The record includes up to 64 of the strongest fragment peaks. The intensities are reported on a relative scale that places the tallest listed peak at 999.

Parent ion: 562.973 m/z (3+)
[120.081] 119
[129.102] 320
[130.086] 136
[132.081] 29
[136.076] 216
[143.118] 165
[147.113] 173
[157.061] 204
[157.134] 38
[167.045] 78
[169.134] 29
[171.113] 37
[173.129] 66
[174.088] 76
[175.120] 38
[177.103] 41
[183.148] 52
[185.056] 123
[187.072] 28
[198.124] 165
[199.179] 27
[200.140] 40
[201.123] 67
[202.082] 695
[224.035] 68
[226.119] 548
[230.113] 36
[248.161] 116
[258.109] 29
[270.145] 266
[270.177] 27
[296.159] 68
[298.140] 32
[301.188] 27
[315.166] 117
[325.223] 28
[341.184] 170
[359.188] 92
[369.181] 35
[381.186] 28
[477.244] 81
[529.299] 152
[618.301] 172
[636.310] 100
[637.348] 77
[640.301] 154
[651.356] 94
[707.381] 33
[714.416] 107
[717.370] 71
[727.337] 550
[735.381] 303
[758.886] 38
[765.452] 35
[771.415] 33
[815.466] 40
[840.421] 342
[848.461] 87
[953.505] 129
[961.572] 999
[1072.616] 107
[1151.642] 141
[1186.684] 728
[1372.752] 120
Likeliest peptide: SNLADPQPVKFEITK, 0.99
Chemical formula: C76H123N19O24; Monoisotopic mass: 1685.8988 Da; Bonds covered: 8 of 14; Precursor neutral mass: 1685.897 Da; Stretches of unproven order: S1-N2, P6-Q7, P8-V9, K10-I13
Interpreted peaks:
[120.081] 119 "imm F"
[129.102] 320 "y1-H2O"
[130.086] 136 "y1-NH3"
[132.081] 29 "?"
[136.076] 216 "?"
[143.118] 165 "?"
[147.113] 173 "y1"
[157.061] 204 "?"
[157.134] 38 "?"
[167.045] 78 "?"
[169.134] 29 "?"
[171.113] 37 "?"
[173.129] 66 "?"
[174.088] 76 "a2"
[175.120] 38 "?"
[177.103] 41 "?"
[183.148] 52 "?"
[185.056] 123 "b2-NH3"
[187.072] 28 "AD internal"
[198.124] 165 "PQ-CO internal"
[199.179] 27 "?"
[200.140] 40 "?"
[201.123] 67 "?"
[202.082] 695 "b2"
[224.035] 68 "?"
[226.119] 548 "PQ internal"
[230.113] 36 "?"
[248.161] 116 "y2"
[258.109] 29 "?"
[270.145] 266 "?"
[270.177] 27 "?"
[296.159] 68 "?"
[298.140] 32 "b3-NH3"
[301.188] 27 "?"
[315.166] 117 "b3"
[325.223] 28 "PVK internal"
[341.184] 170 "?"
[359.188] 92 "?"
[369.181] 35 "b4-NH3"
[381.186] 28 "?"
[477.244] 81 "?"
[529.299] 152 "?"
[618.301] 172 "?"
[636.310] 100 "?"
[637.348] 77 "?"
[640.301] 154 "?"
[651.356] 94 "y11(2+)"
[707.381] 33 "?"
[714.416] 107 "PVKFEI internal"
[717.370] 71 "?"
[727.337] 550 "?"
[735.381] 303 "?"
[758.886] 38 "?"
[765.452] 35 "y6"
[771.415] 33 "?"
[815.466] 40 "?"
[840.421] 342 "?"
[848.461] 87 "?"
[953.505] 129 "?"
[961.572] 999 "y8"
[1072.616] 107 "?"
[1151.642] 141 "?"
[1186.684] 728 "y10"
[1372.752] 120 "y12"

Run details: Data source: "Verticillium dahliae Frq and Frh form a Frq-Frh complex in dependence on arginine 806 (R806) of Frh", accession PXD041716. Taxonomy: Verticillium dahliae JR2. The sample: strain: JR2; material: mycelium; medium: simulated xylem medium; time: 2 days; extract: GFP pull-down eluate. Proteins were subjected to digestion with trypsin. MS/MS acquired on Q Exactive HF. Where isotope peaks gave a fragment's charge, it was converted to its singly charged m/z.